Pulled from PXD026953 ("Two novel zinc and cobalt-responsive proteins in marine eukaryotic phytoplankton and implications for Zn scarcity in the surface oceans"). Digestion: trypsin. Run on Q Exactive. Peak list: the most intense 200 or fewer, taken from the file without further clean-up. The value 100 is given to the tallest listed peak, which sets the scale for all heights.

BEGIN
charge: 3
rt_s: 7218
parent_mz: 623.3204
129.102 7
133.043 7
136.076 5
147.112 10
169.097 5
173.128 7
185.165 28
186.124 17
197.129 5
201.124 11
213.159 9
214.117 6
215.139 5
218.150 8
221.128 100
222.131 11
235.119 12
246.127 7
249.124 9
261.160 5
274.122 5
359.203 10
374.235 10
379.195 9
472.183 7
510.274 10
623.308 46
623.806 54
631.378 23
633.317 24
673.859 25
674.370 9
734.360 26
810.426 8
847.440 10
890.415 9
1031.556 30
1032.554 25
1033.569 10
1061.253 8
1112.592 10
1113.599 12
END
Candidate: TFC[+57.0215]IPHGGGGPGVGSIGVAK (90%)
Modifications: carbamidomethylation on C3
Formula: C82H130N24O24S
Monoisotopic mass: 1866.9411 Da
Matched intensity: 43%
Backbone bonds with an ion: 7 of 19
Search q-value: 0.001
Source protein: Glycine cleavage system P protein (GDCP, B8BX31)
Location: 704-723
Observed mass: 1866.939 Da
Peak assignments:
| m/z | ion |
|---|---|
| 147.112 | y1 |
| 218.150 | y2 |
| 374.235 | y4 |
| 631.378 | y7 |
| 1112.592 | y14 |
| 673.859 | y16^2 |
| 810.426 | y18^2 |
| 249.124 | b2 |
| 129.102 | y1-18 |
| 201.124 | y2-17 |
| 221.128 | a2 |
| 214.117 | int GVG |
| 235.119 | int PH |
| 246.127 | int C[+57.0215]I-28 |
| 274.122 | int C[+57.0215]I |
| 133.043 | imm. C(cam) |
| 222.131 | a2 iso1 |
| 1113.599 | y14 iso1 |